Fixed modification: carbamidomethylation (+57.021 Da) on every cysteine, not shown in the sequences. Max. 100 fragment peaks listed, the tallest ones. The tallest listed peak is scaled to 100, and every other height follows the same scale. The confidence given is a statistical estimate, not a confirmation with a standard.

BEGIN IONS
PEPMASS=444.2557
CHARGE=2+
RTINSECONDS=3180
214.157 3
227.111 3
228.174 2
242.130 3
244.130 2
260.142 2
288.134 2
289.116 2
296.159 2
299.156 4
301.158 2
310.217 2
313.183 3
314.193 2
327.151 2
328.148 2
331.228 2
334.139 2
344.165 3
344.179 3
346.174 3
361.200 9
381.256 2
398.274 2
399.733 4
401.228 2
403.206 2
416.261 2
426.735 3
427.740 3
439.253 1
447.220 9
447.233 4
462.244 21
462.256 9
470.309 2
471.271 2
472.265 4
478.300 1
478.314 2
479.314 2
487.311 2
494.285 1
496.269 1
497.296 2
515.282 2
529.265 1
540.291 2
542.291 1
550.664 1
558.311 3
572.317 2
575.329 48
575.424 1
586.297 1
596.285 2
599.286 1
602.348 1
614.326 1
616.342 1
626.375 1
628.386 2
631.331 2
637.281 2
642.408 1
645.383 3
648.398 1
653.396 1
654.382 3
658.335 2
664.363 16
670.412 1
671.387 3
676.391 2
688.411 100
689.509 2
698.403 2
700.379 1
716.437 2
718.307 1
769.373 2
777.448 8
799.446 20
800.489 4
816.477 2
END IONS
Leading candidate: AQLLTWR - confident, 99%
Modified residues: none | Molecular formula: C41H66N12O10 | Precursor error: -6.3 ppm | Intensity explained: 54% | Backbone bonds with an ion: 5 of 6 | Order taken from the database: W6-R7
Fragment matches: 361.200 y2, 462.244 y3, 575.329 y4, 688.411 y5, 816.477 y6, 313.183 b3, 558.311 y4-NH3, 670.412 y5-H2O, 671.387 y5-NH3, 799.446 y6-NH3, 399.733 y6-H2O(2+), 296.159 b3-NH3, 288.134 int(TW)

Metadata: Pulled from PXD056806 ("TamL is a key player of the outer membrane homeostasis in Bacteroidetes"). Taxon: Flavobacterium johnsoniae. Sample conditions: medium: CYE medium. The proteins underwent trypsin digestion. The instrument used was timsTOF Pro.